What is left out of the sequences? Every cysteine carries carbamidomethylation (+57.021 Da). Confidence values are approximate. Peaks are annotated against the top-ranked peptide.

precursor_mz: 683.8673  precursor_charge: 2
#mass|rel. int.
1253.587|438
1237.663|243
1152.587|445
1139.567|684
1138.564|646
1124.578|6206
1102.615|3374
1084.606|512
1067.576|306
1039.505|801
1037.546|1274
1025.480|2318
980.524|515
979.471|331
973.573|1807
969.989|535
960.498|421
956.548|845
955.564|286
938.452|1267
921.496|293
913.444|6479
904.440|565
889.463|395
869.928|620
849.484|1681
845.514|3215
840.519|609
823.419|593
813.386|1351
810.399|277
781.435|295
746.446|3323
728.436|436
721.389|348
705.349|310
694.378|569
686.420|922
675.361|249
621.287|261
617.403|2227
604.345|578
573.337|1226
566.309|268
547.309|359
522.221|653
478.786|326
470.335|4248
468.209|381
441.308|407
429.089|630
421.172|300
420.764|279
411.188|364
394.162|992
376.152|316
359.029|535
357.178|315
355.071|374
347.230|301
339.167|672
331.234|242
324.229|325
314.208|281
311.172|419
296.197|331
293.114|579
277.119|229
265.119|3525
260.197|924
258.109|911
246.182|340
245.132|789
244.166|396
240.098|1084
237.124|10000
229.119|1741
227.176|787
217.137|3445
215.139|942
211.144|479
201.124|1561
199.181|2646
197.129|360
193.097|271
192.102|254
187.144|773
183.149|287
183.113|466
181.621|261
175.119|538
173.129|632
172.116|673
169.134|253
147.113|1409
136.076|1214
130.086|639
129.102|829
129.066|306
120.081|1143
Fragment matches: 120.081 = immonium F, 129.102 = y1-H2O, 130.086 = y1-NH3, 136.076 = immonium Y, 147.113 = y1, 237.124 = a2, 260.197 = y2, 265.119 = b2, 324.229 = internal-PLL, 339.167 = internal-EQV-H2O, 357.178 = internal-EQV, 376.152 = b3-H2O, 394.162 = b3, 421.172 = internal-YEQ, 470.335 = y4, 522.221 = b4, 617.403 = y5, 621.287 = b5, 675.361 = precursor-NH3^2+, 728.436 = y6-H2O, 746.446 = y6, 845.514 = y7, 955.564 = y8-H2O, 956.548 = y8-NH3, 973.573 = y8, 1084.606 = y9-H2O, 1102.615 = y9
Likeliest peptide: TYEQVEFPLLK (confidence 0.99)
Modifications: none
Molecular formula: C65H99N13O19
Theoretical neutral mass: 1365.7180 Da
Mass error: +1.5 ppm
Backbone bonds with an ion: 8 of 10
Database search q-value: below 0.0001
Species: Cricetulus griseus
Neutral mass: 1365.720 Da
Residues whose order the peaks leave open: T1-Y2, P8-L9
Probably mixed in: MISGMYLGEIVR (2+, m/z 684.86): 175.119 = y1, 245.132 = b2, 573.337 = y5, 686.420 = y6, 849.484 = y7, 980.524 = y8, 1037.546 = y9, 1124.578 = y10, 1237.663 = y11

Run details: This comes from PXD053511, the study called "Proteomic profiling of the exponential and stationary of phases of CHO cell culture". The biological material was derived from Cricetulus griseus. Conditions of this sample: strain: CHO-K1GS (non-antibody producing); material: cell pellet; medium: CD FortiCHO with 4 mM L-glutamine; treatment: cycloheximide before harvest; dose: 100 µg/ml for 5 min; time: 96 h (exponential phase). Enzyme: trypsin. Recorded with HCD fragmentation (instrument: Orbitrap Eclipse).